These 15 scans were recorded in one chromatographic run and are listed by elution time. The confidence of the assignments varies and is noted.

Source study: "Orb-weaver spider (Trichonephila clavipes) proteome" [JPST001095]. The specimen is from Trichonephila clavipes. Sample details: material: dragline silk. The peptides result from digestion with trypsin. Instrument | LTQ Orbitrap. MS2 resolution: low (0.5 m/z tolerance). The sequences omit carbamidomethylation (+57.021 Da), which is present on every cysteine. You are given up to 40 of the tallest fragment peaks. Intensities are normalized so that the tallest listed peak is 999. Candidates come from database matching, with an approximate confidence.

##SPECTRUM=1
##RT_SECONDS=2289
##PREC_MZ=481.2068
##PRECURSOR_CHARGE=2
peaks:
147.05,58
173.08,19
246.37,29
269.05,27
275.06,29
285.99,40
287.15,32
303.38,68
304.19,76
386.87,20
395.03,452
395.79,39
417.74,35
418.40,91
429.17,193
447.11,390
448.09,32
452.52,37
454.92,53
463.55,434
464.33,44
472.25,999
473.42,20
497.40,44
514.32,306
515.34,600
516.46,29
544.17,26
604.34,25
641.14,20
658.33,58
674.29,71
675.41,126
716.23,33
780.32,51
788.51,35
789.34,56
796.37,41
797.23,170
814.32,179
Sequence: GDNCPN(+0.98)GVK
Confidence: fairly high, 95%
Precursor mass error: +2.0 ppm
Explained peaks:
147.05 → y1
246.37 → y2
303.38 → y3
418.40 → y4
515.34 → y5
675.41 → y6
789.34 → y7
395.03 → y7++
173.08 → b2
447.11 → b4
544.17 → b5
716.23 → b7
658.33 → y6-NH3
269.05 → b3-H2O
429.17 → b4-H2O
641.14 → b6-H2O
797.23 → b8-H2O
472.25 → parent-H2O++
448.09 → b4 M+1
516.46 → y5 M+1

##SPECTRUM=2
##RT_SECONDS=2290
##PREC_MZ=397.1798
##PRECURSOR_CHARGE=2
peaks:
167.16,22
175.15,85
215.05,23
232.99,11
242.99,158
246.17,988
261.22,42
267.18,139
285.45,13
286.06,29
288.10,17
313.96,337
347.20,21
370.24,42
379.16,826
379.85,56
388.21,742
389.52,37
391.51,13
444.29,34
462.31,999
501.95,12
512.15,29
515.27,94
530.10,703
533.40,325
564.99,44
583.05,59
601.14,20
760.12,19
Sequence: EMAN(+0.98)TAR
Confidence: high, 98%
Precursor mass error: +1.8 ppm
Explained peaks:
175.15 → y1
246.17 → y2
347.20 → y3
462.31 → y4
533.40 → y5
267.18 → y5++
261.22 → b2
444.29 → y4-H2O
515.27 → y5-H2O
242.99 → b2-H2O
388.21 → parent-H2O++

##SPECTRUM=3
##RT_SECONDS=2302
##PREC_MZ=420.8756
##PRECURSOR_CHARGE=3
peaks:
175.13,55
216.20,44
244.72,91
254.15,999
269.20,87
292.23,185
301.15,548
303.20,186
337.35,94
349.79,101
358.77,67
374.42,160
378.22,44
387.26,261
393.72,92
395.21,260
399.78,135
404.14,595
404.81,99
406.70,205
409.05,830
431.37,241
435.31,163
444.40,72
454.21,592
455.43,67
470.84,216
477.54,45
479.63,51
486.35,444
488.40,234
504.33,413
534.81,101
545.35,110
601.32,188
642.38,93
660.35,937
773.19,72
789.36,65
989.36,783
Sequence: RPTVM(+15.99)N(+0.98)GGGAQR
Confidence: high, 99%
Precursor mass error: +0.7 ppm
Explained peaks:
175.13 → y1
303.20 → y2
374.42 → y3
431.37 → y4
216.20 → y4++
488.40 → y5
244.72 → y5++
545.35 → y6
660.35 → y7
404.14 → y8++
504.33 → y10++
254.15 → b2
601.32 → b5
301.15 → b5++
358.77 → b6++
387.26 → b7++
444.40 → b9++
479.63 → b10++
349.79 → b6-H2O++
378.22 → b7-H2O++
406.70 → b8-H2O++
435.31 → b9-H2O++
470.84 → b10-H2O++
534.81 → b11-H2O++

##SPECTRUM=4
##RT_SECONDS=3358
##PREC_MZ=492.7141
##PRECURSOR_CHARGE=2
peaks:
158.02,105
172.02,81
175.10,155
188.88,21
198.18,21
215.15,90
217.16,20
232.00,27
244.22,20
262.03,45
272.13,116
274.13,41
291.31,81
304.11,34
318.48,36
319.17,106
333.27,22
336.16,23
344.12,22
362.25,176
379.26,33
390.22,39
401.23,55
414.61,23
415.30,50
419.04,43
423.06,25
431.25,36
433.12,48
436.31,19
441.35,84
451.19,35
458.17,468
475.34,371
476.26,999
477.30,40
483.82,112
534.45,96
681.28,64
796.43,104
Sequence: GMN(+0.98)FGSGGTR
Confidence: high, 99%
Precursor mass error: +0.6 ppm
Explained peaks:
175.10 → y1
333.27 → y3
390.22 → y4
534.45 → y6
796.43 → y8
304.11 → b3
451.19 → b4
158.02 → y1-NH3
433.12 → b4-H2O
483.82 → parent-H2O++

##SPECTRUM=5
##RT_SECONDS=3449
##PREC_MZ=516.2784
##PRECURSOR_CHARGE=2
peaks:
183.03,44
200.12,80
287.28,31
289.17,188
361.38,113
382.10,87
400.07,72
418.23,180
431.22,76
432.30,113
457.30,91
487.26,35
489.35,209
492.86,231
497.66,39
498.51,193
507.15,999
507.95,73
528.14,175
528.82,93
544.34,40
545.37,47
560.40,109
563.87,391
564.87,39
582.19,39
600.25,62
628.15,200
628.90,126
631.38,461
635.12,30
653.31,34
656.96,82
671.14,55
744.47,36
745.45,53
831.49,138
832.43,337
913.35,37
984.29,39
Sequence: AQSLSIAN(+0.98)AR
Confidence: fairly high, 95%
Precursor mass error: +1.5 ppm
Explained peaks:
361.38 → y3
432.30 → y4
545.37 → y5
745.45 → y7
832.43 → y8
200.12 → b2
287.28 → b3
400.07 → b4
487.26 → b5
600.25 → b6
528.14 → y5-NH3
183.03 → b2-NH3
382.10 → b4-H2O
582.19 → b6-H2O
653.31 → b7-H2O
507.15 → parent-H2O++

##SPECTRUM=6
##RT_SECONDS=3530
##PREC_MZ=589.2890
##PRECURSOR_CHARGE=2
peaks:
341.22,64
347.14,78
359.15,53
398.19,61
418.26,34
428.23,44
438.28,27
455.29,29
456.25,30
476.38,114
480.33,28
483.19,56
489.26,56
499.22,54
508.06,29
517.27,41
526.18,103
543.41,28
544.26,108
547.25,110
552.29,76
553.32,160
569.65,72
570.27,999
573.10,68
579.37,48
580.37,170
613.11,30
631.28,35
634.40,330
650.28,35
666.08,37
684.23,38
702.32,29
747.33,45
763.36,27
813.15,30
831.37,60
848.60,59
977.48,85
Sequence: SIETLSAEN(+0.98)GR
Confidence: fairly high, 95%
Precursor mass error: +1.0 ppm
Explained peaks:
347.14 → y3
476.38 → y4
547.25 → y5
634.40 → y6
747.33 → y7
977.48 → y9
489.26 → y9++
544.26 → b5
631.28 → b6
702.32 → b7
526.18 → b5-H2O
580.37 → parent-H2O++

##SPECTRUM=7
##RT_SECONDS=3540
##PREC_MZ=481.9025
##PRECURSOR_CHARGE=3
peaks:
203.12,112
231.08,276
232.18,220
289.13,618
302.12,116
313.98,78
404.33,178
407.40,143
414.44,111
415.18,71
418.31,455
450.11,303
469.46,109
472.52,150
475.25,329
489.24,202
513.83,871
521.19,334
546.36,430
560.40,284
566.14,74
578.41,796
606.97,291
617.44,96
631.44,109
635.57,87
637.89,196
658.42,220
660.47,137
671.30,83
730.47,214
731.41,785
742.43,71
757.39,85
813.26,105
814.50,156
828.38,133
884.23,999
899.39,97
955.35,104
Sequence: GPGGE(+14.02)SRSAAAAEGGR
Confidence: low, 55%
Lower-ranked matches: GPGGESR(+14.02)SAAAAEGGR - very low, 15%
Explained peaks, taking the likeliest candidate:
289.13 → y3
418.31 → y4
489.24 → y5
560.40 → y6
631.44 → y7
742.43 → b8
813.26 → b9
407.40 → b9++
884.23 → b10
955.35 → b11
513.83 → b12++
578.41 → b13++
606.97 → b14++
635.57 → b15++
469.46 → b11-H2O++

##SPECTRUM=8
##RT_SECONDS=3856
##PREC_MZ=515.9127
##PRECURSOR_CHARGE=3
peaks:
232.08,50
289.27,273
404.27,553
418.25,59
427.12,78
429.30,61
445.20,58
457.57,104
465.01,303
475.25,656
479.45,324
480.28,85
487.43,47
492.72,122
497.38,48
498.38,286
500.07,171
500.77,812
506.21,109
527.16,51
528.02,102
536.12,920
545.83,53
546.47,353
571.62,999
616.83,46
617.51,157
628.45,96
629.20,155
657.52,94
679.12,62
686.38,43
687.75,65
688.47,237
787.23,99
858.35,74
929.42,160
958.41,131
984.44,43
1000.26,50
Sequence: unidentified

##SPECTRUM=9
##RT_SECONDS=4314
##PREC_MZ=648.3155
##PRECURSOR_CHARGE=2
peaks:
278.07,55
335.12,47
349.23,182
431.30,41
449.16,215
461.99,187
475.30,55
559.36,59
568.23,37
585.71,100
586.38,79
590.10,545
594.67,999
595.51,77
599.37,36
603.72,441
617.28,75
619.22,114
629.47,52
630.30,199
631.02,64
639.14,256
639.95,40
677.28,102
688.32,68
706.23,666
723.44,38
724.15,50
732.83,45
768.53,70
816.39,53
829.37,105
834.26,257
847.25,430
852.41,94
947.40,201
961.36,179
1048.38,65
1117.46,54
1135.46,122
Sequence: NYALQSGLNSSAA
Confidence: high, 99%
Precursor mass error: +0.9 ppm
Explained peaks:
335.12 → y4
449.16 → y5
619.22 → y7
706.23 → y8
834.26 → y9
947.40 → y10
278.07 → b2
349.23 → b3
461.99 → b4
590.10 → b5
677.28 → b6
847.25 → b8
961.36 → b9
1048.38 → b10
1135.46 → b11
688.32 → y8-H2O
816.39 → y9-H2O
829.37 → b8-H2O
1117.46 → b11-H2O
639.14 → parent-H2O++

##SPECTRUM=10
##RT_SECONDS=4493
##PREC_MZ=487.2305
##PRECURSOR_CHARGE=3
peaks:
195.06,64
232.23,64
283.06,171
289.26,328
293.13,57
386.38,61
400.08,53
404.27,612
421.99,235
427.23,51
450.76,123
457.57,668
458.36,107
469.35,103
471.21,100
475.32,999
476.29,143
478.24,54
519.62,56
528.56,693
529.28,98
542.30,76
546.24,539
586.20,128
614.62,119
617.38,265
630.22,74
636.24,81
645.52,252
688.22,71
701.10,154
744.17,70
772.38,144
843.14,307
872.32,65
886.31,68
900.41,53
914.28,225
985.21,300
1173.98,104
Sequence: GGSGGQ(+0.98)GAGAAAAAADGGR
Confidence: medium, 80%
Lower-ranked matches: GGSGGQGAGAAAAAADGGR picked at isotope +1 - very low, 10%
Explained peaks, taking the likeliest candidate:
232.23 → y2
289.26 → y3
404.27 → y4
475.32 → y5
546.24 → y6
617.38 → y7
688.22 → y8
630.22 → b9
772.38 → b11
843.14 → b12
421.99 → b12++
914.28 → b13
457.57 → b13++
985.21 → b14
528.56 → b15++
586.20 → b16++
614.62 → b17++
427.23 → b6-H2O
519.62 → b15-H2O++
471.21 → y12-NH3++ or y12-H2O++
476.29 → y5 M+1

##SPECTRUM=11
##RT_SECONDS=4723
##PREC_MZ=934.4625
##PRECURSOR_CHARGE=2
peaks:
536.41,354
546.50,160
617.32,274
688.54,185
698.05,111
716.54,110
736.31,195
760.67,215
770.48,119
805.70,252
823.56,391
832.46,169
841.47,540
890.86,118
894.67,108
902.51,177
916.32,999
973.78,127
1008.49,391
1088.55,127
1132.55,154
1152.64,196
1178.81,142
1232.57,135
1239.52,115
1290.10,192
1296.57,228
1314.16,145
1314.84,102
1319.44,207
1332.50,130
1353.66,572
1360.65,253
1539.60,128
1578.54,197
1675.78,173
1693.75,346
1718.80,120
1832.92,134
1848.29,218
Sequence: SVAAGEGGSGSGGASSITFIR
Confidence: high, 99%
Precursor mass error: +1.8 ppm
Explained peaks:
536.41 → y4
736.31 → y6
823.56 → y7
894.67 → y8
1008.49 → y10
1152.64 → y12
1239.52 → y13
1296.57 → y14
1353.66 → y15
1539.60 → y17
770.48 → y17++
841.47 → y19++
890.86 → y20++
716.54 → b9
1132.55 → b15
1332.50 → b17
1693.75 → b20
1675.78 → b20-H2O
832.46 → y19-H2O++ or a11

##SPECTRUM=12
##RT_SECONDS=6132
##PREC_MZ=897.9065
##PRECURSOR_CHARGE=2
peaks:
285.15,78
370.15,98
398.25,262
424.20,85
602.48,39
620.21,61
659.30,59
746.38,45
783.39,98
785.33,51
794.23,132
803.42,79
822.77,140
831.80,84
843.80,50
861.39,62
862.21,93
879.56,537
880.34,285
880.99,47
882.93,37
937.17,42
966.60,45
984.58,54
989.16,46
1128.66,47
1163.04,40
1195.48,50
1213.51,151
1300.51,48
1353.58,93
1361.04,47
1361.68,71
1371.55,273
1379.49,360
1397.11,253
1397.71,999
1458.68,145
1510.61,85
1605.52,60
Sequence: AVNIPSGGSGGSSGGWSFGN
Confidence: high, 99%
Precursor mass error: +0.9 ppm
Explained peaks:
424.20 → y4
1213.51 → y14
1300.51 → y15
1397.71 → y16
1510.61 → y17
285.15 → b3
398.25 → b4
783.39 → b9
984.58 → b12
1128.66 → b14
1371.55 → b16
1458.68 → b17
794.23 → y8-NH3
1195.48 → y14-H2O
879.56 → b11-H2O
966.60 → b12-H2O
1353.58 → b16-H2O
370.15 → a4

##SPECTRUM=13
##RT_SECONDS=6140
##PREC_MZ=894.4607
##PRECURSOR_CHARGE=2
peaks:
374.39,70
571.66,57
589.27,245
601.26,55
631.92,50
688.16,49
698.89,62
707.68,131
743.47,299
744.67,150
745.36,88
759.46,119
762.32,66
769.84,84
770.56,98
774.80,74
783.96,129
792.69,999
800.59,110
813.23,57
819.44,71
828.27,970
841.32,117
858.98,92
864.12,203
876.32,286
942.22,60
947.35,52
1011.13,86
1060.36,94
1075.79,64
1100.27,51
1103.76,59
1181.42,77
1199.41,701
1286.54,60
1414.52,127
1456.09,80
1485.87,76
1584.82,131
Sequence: ISGGPTSQITSAVSQAVAN
Confidence: high, 99%
Precursor mass error: +0.4 ppm
Explained peaks:
589.27 → y6
688.16 → y7
759.46 → y8
947.35 → y10
1060.36 → y11
841.32 → b9
942.22 → b10
1100.27 → b12
1199.41 → b13
1286.54 → b14
1414.52 → b15
1485.87 → b16
1584.82 → b17
1181.42 → b13-H2O

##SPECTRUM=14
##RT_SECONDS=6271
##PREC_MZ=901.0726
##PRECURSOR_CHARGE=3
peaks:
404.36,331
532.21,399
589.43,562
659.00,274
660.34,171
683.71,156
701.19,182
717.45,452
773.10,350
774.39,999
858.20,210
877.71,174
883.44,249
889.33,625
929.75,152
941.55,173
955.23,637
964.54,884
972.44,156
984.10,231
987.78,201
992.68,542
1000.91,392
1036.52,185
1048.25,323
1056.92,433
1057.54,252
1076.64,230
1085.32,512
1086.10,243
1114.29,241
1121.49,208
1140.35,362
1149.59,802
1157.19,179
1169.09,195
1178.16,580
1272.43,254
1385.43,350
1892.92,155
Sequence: GWNTGNAGGGNGLDLGSGGAGGVGGAGGAGN(+0.98)GR picked at isotope +1
Confidence: low, 50%
Lower-ranked matches: GWNTGNAGGGN(+0.98)GLDLGSGGAGGVGGAGGAGNGR picked at isotope +1 - very low, 20%
Explained peaks, taking the likeliest candidate:
404.36 → y4
532.21 → y6
589.43 → y7
660.34 → y8
717.45 → y9
774.39 → y10
987.78 → y13
659.00 → y18++
773.10 → y20++
858.20 → y22++
972.44 → y25++
1000.91 → y26++
1121.49 → y29++
701.19 → b7
992.68 → b24++
1056.92 → b26++
1085.32 → b27++
955.23 → b23-H2O++
1140.35 → b29-H2O++

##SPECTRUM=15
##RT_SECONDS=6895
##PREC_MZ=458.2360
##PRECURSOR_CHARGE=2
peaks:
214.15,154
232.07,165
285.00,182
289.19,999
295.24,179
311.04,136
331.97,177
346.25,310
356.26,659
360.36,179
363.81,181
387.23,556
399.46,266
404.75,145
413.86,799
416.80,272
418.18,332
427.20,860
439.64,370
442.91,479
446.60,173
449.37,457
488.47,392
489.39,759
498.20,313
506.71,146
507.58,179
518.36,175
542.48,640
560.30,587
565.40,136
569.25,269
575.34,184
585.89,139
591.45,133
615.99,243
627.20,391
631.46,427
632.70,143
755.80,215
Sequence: unassigned